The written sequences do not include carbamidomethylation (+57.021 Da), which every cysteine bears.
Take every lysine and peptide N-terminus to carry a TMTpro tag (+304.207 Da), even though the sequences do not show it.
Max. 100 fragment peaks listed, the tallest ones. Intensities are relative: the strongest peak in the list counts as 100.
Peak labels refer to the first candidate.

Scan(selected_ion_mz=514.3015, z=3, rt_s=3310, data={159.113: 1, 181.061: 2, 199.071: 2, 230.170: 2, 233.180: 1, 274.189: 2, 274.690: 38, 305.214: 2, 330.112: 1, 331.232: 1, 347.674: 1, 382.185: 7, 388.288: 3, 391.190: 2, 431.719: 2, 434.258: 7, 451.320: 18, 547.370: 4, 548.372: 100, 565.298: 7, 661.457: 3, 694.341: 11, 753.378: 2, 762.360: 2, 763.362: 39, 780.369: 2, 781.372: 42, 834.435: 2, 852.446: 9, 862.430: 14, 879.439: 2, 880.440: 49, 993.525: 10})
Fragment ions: y2^2 = 274.690, whole tag = 305.214, y3^2 = 331.232, b1 = 434.258, y1 = 451.320, y2 = 548.372, b2 = 565.298, y3 = 661.457, b3 = 694.341, a4 = 753.378, b4-H2O = 763.362, b4 = 781.372, a5 = 852.446, b5-H2O = 862.430, b5 = 880.440, b6 = 993.525
Likeliest peptide: EMESVIPK (confidence 99%)
Monoisotopic mass: 1539.8828 Da; Precursor mass error: -0.1 ppm; Intensity explained: 91%; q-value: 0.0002; Protein match: Oxysterol-binding protein-related protein 1 (Osbpl1a, Q91XL9); Residues the ladder does not order: none

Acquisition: The specimen is from Mus musculus. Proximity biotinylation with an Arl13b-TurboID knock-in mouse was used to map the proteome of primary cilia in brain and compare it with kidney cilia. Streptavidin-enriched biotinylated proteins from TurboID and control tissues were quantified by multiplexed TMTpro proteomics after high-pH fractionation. Protease used: trypsin. Fragmentation: HCD.